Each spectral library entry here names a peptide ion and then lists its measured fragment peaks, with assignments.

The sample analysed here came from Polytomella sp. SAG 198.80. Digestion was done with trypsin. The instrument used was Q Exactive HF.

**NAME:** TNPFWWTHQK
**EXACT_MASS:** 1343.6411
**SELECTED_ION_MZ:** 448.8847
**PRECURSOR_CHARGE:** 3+
peak|m/z|intensidad|asignación
1|120.080|4|imm. F
2|136.075|1|
3|147.112|1|y1
4|155.080|2|
5|159.091|1|imm. W
6|175.118|3|
7|185.164|2|
8|216.096|2|b2
9|217.132|4|
10|245.125|2|
11|258.143|2|y2-NH3
12|305.159|1|
13|401.709|2|
14|412.228|3|y3
15|452.228|2|
16|469.254|3|
17|485.244|1|
18|513.274|5|y4
19|517.308|2|
20|522.304|1|
21|550.295|2|
22|565.281|2|y8++
23|574.293|2|
24|582.336|5|
25|623.325|1|
26|648.316|3|
27|651.345|2|
28|664.368|3|
29|672.305|3|
30|683.381|4|
31|699.347|6|y5
32|740.405|22|
33|763.346|3|
34|779.405|7|
35|797.424|100|
36|862.411|2|
37|876.455|3|
38|885.421|13|y6
39|991.441|4|
40|1032.494|6|y7
Reliability: 99%

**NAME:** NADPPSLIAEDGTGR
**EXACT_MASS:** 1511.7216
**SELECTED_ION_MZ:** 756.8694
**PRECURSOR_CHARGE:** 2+
peak|m/z|intensidad|asignación
1|129.102|2|
2|136.076|2|
3|147.113|1|
4|158.092|2|a2
5|169.060|1|b2-NH3
6|175.119|2|y1
7|186.087|4|b2
8|213.087|1|DP internal
9|215.138|1|
10|242.077|1|
11|266.075|1|
12|284.088|1|b3-NH3
13|301.114|2|b3
14|375.239|1|
15|390.209|10|y4
16|395.225|1|
17|480.313|2|
18|505.238|3|y5
19|508.311|3|PPSLI internal
20|510.236|2|
21|530.203|2|
22|558.286|10|y11++
23|572.238|2|
24|606.814|79|y12++
25|634.280|7|y6
26|656.301|3|
27|680.283|3|
28|705.315|37|y7
29|818.397|24|y8
30|823.410|7|
31|852.481|4|
32|913.514|4|
33|922.419|5|
34|931.475|12|y9
35|938.469|4|
36|963.478|5|
37|1018.503|26|y10
38|1115.564|85|y11
39|1195.603|7|y12-NH3
40|1212.617|100|y12
Reliability: 99%

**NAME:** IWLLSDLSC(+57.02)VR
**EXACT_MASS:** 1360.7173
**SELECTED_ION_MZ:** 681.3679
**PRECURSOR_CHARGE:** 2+
peak|m/z|intensidad|asignación
1|120.081|4|
2|129.106|2|
3|141.102|2|
4|175.119|3|y1
5|203.102|6|
6|219.150|3|
7|228.135|2|
8|231.097|4|
9|272.176|6|a2
10|300.171|11|b2
11|316.151|2|LSD internal
12|401.130|3|
13|413.253|4|b3
14|419.138|2|
15|425.258|2|
16|444.250|2|
17|510.273|2|
18|518.209|3|
19|521.244|4|
20|533.238|2|
21|538.261|2|
22|554.306|7|
23|613.295|2|
24|634.331|10|y5
25|649.228|2|
26|669.330|14|
27|703.318|3|
28|740.368|37|
29|748.317|13|
30|749.361|4|y6
31|823.442|4|
32|836.393|41|y7
33|853.451|49|
34|868.411|4|
35|949.480|59|y8
36|952.513|19|
37|1062.561|100|y9
38|1066.562|42|
39|1179.648|55|
40|1292.721|20|
Reliability: 99%

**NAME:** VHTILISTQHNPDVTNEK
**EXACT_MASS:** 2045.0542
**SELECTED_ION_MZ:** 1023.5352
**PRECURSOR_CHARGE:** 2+
peak|m/z|intensidad|asignación
1|220.108|3|
2|237.134|19|b2
3|239.114|3|HT internal
4|320.171|10|b3-H2O
5|338.182|20|b3
6|390.197|4|y3
7|433.254|14|b4-H2O
8|451.269|11|b4
9|465.283|5|HTIL internal
10|491.247|15|y4
11|536.355|3|a5
12|546.336|9|b5-H2O
13|564.351|22|b5
14|568.245|8|
15|590.317|15|y5
16|656.285|3|PDVTNE internal
17|659.422|8|b6-H2O
18|677.430|14|b6
19|681.334|5|
20|705.337|3|y6
21|746.442|4|b7-H2O
22|780.324|4|
23|781.122|5|
24|784.376|11|y7-H2O
25|794.409|8|
26|802.392|69|y7
27|893.406|9|
28|899.411|7|y8-NH3
29|905.964|4|
30|916.434|36|y8
31|948.871|4|
32|1001.897|7|
33|1008.532|9|
34|1053.498|38|y9
35|1244.669|31|b11
36|1369.631|100|y12
37|1482.708|69|y13
38|1595.795|57|y14
39|1708.872|26|y15
40|1809.917|35|y16
Reliability: 99%

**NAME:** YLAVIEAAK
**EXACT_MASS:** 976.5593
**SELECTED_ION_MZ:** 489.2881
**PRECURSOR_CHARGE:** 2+
peak|m/z|intensidad|asignación
1|120.081|11|
2|129.103|11|y1-H2O
3|136.076|35|imm. Y
4|147.113|9|y1
5|175.119|13|
6|200.139|5|y2-H2O
7|231.114|7|
8|243.134|12|IE internal
9|249.160|44|a2
10|258.145|6|
11|272.171|5|
12|277.154|16|b2
13|284.197|6|LAV internal
14|289.188|11|y3
15|314.171|14|IEA internal
16|381.199|9|
17|400.217|6|y4-H2O
18|413.240|10|AVIE internal
19|418.229|15|y4
20|436.243|7|
21|460.273|6|
22|470.300|6|
23|473.251|6|
24|484.276|13|
25|500.764|7|
26|531.314|30|y5
27|555.310|8|
28|573.319|51|
29|578.311|7|
30|589.317|22|
31|605.285|6|
32|630.380|13|y6
33|633.289|6|
34|649.346|9|
35|666.360|15|
36|701.418|100|y7
37|761.388|11|
38|763.394|20|
39|789.381|16|
40|865.420|28|
Reliability: 99%